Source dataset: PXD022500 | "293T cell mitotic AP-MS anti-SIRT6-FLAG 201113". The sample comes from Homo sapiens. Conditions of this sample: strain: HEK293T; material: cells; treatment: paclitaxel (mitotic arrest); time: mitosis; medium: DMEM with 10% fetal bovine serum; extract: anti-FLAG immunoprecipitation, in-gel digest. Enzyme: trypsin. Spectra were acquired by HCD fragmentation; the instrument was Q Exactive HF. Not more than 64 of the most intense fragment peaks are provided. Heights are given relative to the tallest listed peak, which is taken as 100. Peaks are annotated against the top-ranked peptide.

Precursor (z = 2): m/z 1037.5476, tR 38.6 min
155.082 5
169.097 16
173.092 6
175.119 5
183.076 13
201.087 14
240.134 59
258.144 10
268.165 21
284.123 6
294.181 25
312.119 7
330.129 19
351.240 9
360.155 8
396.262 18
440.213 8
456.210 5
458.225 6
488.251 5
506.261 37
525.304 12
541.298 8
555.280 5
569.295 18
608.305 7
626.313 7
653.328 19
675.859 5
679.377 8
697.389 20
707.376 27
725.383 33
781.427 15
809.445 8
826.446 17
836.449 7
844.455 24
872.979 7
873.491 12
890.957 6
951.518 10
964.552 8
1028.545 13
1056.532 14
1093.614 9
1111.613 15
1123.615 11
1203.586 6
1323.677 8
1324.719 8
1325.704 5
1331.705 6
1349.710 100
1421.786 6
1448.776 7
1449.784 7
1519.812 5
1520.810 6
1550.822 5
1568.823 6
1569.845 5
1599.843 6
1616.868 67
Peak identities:
294.181 → y2
506.261 → y4
653.328 → y5
781.427 → y6
1123.615 → y10
1349.710 → y12
1448.776 → y13
1519.812 → y14
1616.868 → y15
872.979 → y16++
201.087 → b2
330.129 → b3
458.225 → b4
555.280 → b5
626.313 → b6
725.383 → b7
1568.823 → b15
890.957 → b17++
488.251 → y4-H2O
1331.705 → y12-H2O
1599.843 → y15-NH3
183.076 → b2-H2O
312.119 → b3-H2O
440.213 → b4-H2O
608.305 → b6-H2O
707.376 → b7-H2O
1550.822 → b15-H2O
173.092 → a2
697.389 → a7
1028.545 → precursor-H2O++
169.097 → int. PA
240.134 → int. EK-H2O
258.144 → int. EK
268.165 → int. PAV
360.155 → int. FPD
396.262 → int. KPAV
456.210 → int. PETAG
569.295 → int. PETAGI
1449.784 → y13 13C
1520.810 → y14 13C
Plausible peptides: {"EAEKPAVPETAGIKFPDFK": "confident"}
Elemental formula: C96H148N22O29; Matched intensity: 75%; Cleavages seen: 11 of 18; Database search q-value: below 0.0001; Species: Homo sapiens; Residues whose order the peaks leave open: E1-A2, P8-E9, T10-I13, P16-D17, F18-K19